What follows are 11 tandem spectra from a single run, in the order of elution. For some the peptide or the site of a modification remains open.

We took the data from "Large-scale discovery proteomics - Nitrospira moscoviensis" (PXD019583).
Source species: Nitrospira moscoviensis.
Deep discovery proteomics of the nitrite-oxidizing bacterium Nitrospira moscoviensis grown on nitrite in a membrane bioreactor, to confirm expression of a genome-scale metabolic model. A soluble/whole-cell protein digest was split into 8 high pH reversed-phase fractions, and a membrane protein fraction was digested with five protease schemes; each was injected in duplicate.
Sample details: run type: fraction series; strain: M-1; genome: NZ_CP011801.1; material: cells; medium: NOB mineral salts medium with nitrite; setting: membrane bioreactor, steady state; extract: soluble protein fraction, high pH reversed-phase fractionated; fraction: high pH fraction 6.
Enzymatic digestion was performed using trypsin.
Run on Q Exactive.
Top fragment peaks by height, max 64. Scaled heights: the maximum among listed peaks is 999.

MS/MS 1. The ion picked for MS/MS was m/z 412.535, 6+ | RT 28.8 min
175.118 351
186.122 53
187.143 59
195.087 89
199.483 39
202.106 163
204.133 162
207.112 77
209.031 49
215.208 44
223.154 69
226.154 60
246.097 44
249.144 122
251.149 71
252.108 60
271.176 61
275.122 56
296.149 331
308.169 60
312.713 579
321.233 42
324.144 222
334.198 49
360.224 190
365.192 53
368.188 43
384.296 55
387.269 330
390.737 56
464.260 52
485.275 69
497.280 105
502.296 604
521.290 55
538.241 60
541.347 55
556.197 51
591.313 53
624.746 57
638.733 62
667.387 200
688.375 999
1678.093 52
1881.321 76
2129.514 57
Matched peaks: y2 204.133; y4 360.224; y5 497.280; y5++ 249.144; y7 667.387; y7++ 334.198; y8++ 390.737; y2-H2O 186.122
Possible sequences:
* ISGC(cam)HNSC(cam)AQHHISTIGLHGVGK (0.60)
Measured neutral mass: 2469.166 Da

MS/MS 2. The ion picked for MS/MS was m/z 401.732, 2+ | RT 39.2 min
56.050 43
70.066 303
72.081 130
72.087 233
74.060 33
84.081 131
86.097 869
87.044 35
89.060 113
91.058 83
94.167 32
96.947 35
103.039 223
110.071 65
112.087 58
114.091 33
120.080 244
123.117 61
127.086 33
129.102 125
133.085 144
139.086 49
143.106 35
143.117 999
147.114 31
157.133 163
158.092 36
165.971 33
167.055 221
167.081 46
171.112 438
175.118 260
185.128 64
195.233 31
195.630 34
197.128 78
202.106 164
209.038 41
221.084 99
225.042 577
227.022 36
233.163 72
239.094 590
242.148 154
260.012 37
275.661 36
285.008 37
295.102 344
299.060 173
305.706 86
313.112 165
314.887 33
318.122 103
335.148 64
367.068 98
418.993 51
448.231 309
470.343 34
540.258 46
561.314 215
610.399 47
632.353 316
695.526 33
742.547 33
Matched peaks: y1 175.118; y2 335.148; y3 448.231; y4 561.314; y5 632.353; b2 171.112; b3 242.148; y1-NH3 158.092; y2-NH3 318.122; a2 143.117; immonium L/I 86.097; immonium R-NH3 112.087
Possible sequences:
* GLAILC(cam)R (0.99)
Bonds covered: 5 of 6
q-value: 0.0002
Measured neutral mass: 801.449 Da

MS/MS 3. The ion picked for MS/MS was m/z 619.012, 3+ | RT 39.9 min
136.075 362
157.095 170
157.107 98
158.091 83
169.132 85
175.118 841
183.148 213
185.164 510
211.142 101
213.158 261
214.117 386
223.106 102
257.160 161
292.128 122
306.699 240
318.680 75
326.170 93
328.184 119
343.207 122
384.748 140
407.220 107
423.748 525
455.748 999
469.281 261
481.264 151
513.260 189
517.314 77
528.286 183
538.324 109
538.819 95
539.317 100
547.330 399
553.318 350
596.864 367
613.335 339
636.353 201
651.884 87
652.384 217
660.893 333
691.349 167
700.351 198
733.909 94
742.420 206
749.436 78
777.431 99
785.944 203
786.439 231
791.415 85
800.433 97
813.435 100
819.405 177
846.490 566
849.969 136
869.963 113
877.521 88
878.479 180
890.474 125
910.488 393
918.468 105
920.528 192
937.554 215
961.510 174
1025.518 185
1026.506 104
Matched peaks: no ion series assigned
Possible sequences: not identified
Measured neutral mass: 1854.014 Da
Some peaks fit a peptide that may have been co-isolated: VLDPLM(ox)HQLR, 2+, precursor 619.34. Ions: y1 175.118; b2 213.158; b5 538.324; y4 553.318; y6 813.435; y7 910.488; y8 1025.518

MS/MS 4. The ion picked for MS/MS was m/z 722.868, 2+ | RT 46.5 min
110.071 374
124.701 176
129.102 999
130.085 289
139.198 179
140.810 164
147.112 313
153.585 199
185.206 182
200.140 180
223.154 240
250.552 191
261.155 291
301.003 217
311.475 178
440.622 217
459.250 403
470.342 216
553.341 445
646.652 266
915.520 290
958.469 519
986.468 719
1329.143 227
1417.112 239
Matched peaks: y1 147.112; y2 261.155; y4 459.250; b8 986.468; y1-H2O 129.102; y1-NH3 130.085
Possible sequences:
* RFPWGNVEPTNK (0.90)
Bonds covered: 3 of 11
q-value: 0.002
Measured neutral mass: 1443.721 Da

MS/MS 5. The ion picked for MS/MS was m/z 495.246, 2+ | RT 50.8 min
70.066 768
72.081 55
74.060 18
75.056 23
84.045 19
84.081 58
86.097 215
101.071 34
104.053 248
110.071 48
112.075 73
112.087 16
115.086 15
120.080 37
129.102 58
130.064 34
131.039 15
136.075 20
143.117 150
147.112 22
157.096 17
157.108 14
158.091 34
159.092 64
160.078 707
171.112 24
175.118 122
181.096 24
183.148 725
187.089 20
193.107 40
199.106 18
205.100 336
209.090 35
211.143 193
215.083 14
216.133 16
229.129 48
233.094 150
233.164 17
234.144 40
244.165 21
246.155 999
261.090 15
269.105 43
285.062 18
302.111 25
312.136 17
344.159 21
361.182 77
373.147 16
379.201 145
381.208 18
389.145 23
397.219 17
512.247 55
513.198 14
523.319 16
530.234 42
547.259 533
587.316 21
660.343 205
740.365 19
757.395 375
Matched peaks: y1 175.118; y2 246.155; y3 361.182; y4 547.259; y5 660.343; y6 757.395; y6++ 379.201; b2 233.094; y1-H2O 157.108; y1-NH3 158.091; y2-NH3 229.129; y3-NH3 344.159; y4-NH3 530.234; y6-NH3 740.365; b2-H2O 215.083; b3-H2O 312.136; a2 205.100; int. TP-CO 171.112; int. TP-H2O 181.096; int. PI-CO 183.148; int. TP 199.106; int. PI 211.143; int. WD 302.111; int. WDA 373.147; int. PIW 397.219; int. PIWD 512.247; immonium P 70.066; immonium T 74.060; immonium L/I 86.097; immonium M 104.053; immonium R-NH3 112.087; immonium W 159.092
Possible sequences:
* MTPIWDAR (0.99)
Bonds covered: 6 of 7
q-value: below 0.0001
Measured neutral mass: 988.477 Da

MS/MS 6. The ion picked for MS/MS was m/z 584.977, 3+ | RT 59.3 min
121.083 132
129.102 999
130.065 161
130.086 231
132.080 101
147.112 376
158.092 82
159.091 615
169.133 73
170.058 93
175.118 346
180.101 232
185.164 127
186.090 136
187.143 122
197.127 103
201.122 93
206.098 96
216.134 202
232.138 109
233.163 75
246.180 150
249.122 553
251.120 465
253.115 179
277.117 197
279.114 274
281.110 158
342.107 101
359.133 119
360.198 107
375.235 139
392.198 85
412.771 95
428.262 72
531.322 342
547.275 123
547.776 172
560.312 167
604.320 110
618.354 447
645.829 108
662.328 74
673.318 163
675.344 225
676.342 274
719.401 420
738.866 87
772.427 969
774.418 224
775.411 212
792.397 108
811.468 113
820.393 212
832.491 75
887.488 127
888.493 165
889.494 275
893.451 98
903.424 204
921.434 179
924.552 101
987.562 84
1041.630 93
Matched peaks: y1 175.118; y3 375.235; y5 531.322; y6 618.354; y7 719.401; y7++ 360.198; y8 832.491; b2 201.122; b7 673.318; b8 820.393; b9 921.434; y1-NH3 158.092; y12-NH3++ 604.320; b9-H2O 903.424; a8 792.397
Possible sequences:
* SIRDGGSFTLTSGVLSR (0.99)
Bonds covered: 9 of 16
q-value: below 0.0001
Measured neutral mass: 1751.909 Da

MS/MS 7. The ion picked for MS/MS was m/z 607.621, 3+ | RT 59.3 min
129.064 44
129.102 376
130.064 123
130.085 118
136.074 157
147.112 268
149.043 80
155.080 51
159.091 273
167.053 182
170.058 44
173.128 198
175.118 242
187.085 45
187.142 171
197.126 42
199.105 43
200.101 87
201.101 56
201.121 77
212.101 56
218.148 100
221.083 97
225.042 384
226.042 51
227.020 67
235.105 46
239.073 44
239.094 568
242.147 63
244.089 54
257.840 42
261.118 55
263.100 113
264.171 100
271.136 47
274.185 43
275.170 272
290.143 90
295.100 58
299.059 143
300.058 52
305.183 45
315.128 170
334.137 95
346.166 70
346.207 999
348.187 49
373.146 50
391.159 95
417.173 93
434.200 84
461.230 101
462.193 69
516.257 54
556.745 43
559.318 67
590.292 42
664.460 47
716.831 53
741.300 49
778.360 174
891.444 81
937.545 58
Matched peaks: y1 175.118; y2 290.143; y7 778.360; y8 891.444; b3 271.136; y12-NH3++ 716.831; immonium W 159.091
Possible sequences:
* AAQTWDAWIGTSKDDR (0.90)
Bonds covered: 5 of 15
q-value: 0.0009
Measured neutral mass: 1819.841 Da

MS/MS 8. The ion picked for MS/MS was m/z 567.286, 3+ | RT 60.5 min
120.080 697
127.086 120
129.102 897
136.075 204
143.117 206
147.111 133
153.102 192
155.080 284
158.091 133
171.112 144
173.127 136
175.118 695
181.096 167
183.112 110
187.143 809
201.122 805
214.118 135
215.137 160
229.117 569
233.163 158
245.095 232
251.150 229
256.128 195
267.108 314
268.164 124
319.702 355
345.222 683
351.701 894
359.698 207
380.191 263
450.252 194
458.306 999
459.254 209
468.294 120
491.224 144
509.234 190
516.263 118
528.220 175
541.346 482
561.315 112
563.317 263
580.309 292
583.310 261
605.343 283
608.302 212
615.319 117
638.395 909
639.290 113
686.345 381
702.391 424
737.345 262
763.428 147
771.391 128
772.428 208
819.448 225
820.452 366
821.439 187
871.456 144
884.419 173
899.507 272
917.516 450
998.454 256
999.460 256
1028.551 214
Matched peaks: y1 175.118; y3 345.222; y4 458.306; y5 605.343; y6 702.391; y6++ 351.701; b2 229.117; b5 608.302; b6 737.345; b7 884.419; b8 998.454; y1-NH3 158.091; y5-CH4SO 541.346; y6-CH4SO 638.395; y6-CH4SO++ 319.702; y8-CH4SO 899.507; y9-CH4SO 1028.551; b8-NH3++ 491.224; a2 201.122; a5 580.309; int. ELH 380.191; int. EELH 509.234; int. HEFN 528.220; immonium F 120.080; b8 isotope 999.460
Possible sequences:
* VEELHEFNPM(ox)LGLR (0.99)
Bonds covered: 9 of 13
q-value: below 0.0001
Measured neutral mass: 1698.836 Da

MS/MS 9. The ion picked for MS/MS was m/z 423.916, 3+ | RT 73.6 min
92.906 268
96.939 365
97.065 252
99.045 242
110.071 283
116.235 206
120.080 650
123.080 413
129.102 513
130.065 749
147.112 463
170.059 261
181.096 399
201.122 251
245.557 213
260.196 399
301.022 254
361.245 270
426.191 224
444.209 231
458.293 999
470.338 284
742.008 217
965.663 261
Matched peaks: y1 147.112; y2 260.196; y3 361.245; y4 458.293; b4 444.209; y1-H2O 129.102; b4-H2O 426.191
Possible sequences:
* NTLDLAAIPTLK (0.90)
Bonds covered: 5 of 11
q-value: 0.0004
Measured neutral mass: 1268.726 Da

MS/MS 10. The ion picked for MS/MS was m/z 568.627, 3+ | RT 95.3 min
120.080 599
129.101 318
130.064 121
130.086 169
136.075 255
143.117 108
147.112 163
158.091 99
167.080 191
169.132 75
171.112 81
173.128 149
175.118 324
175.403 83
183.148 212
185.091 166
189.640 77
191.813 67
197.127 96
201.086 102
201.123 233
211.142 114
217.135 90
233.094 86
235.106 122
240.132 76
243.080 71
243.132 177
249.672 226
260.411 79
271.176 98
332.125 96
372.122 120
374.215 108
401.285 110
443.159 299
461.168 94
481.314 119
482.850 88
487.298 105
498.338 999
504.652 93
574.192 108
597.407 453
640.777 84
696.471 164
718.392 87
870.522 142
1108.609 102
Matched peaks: y1 175.118; y3 401.285; y4 498.338; y4++ 249.672; y5 597.407; y6 696.471; b4 461.168; y1-NH3 158.091; y2-NH3 271.176; y4-NH3 481.314; b2-H2O 243.080; b3-H2O 372.122; b4-H2O 443.159; b5-H2O 574.192; a2 233.094; int. VP-CO 169.132; int. PL-CO 183.148; int. VP 197.127; int. EA 201.086; int. PL 211.142; int. LE 243.132; int. MEA 332.125
Possible sequences:
* EMEAMLESSVVPLLR (0.90)
Bonds covered: 6 of 14
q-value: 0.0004
Measured neutral mass: 1702.859 Da

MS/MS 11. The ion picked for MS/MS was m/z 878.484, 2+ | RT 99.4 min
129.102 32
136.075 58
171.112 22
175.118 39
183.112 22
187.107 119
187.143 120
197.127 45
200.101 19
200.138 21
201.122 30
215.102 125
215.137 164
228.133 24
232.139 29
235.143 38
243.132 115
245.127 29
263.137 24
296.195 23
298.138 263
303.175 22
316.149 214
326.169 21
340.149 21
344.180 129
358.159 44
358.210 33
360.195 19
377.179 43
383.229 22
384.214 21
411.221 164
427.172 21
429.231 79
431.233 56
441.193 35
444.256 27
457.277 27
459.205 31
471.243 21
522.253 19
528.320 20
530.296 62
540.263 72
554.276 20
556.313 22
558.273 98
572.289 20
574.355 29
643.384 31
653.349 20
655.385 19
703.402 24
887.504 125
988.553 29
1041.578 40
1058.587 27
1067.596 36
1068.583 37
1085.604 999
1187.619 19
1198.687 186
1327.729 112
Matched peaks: y1 175.118; y2 232.139; y3 360.195; y4 431.233; y5 530.296; y6 643.384; y8 887.504; y8++ 444.256; y9 988.553; y10 1085.604; y11 1198.687; y12 1327.729; b2 215.102; b3 316.149; b4 429.231; b5 558.273; y10-H2O 1067.596; y10-NH3 1068.583; b3-H2O 298.138; b4-H2O 411.221; b5-H2O 540.263; b6-H2O 653.349; a2 187.107; int. VA 171.112; int. VT-H2O 183.112; int. TL-CO 187.143; int. TL-H2O 197.127; int. AQ 200.101; int. VT 201.122; int. TL 215.137; int. LE 243.132; int. PF 245.127; int. TLE-H2O 326.169; int. TLE 344.180; int. PFI 358.210; int. PFIV 457.277; int. PTPFI 556.313
Possible sequences:
* DVTLELPTPFIVAQGR (0.99)
Bonds covered: 13 of 15
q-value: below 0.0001
Measured neutral mass: 1754.953 Da